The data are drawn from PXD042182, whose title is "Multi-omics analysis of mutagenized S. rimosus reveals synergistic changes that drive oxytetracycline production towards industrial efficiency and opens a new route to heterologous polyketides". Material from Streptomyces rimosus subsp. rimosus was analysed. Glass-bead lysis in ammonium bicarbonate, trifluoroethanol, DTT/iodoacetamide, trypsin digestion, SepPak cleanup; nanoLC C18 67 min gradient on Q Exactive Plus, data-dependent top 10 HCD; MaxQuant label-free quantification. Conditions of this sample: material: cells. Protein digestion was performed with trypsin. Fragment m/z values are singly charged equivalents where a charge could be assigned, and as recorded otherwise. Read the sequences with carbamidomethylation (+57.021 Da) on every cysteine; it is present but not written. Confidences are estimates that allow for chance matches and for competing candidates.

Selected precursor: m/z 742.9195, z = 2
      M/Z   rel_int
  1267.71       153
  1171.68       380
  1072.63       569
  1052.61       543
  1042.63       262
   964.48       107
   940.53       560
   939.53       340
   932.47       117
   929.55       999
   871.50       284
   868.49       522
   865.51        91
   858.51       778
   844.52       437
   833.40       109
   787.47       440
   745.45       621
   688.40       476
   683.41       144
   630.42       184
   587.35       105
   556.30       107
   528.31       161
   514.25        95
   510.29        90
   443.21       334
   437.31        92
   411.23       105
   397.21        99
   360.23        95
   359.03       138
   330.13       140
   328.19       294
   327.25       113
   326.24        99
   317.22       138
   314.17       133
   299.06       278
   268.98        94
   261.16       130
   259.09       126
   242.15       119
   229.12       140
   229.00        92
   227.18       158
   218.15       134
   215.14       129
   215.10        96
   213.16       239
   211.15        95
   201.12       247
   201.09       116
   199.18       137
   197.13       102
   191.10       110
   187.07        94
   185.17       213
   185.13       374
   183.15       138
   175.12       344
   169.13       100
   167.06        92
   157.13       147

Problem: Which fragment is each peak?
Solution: 175.12: y1+, 587.35: y5+, 688.40: y6+, 787.47: y7+, 858.51: y8+, 929.55: y9+, 1042.63: y10+, 1171.68: y11+, 185.13: b2+, 314.17: b3+, 443.21: b4+, 556.30: b5+, 157.13: a2+, 528.31: a5+, 242.15: internal AAV, 330.13: internal AEE

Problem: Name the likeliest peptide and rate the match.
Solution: LAEELAAVTALLDR
Conf.: 99%
Runners-up: nothing close

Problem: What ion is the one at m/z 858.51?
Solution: The ion at m/z 858.51 is y8+, corresponding to the last 8 residues (AVTALLDR), charge 1+.

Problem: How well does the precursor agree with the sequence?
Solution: The calculated m/z comes out at 742.9196, for an error of -0.1 ppm.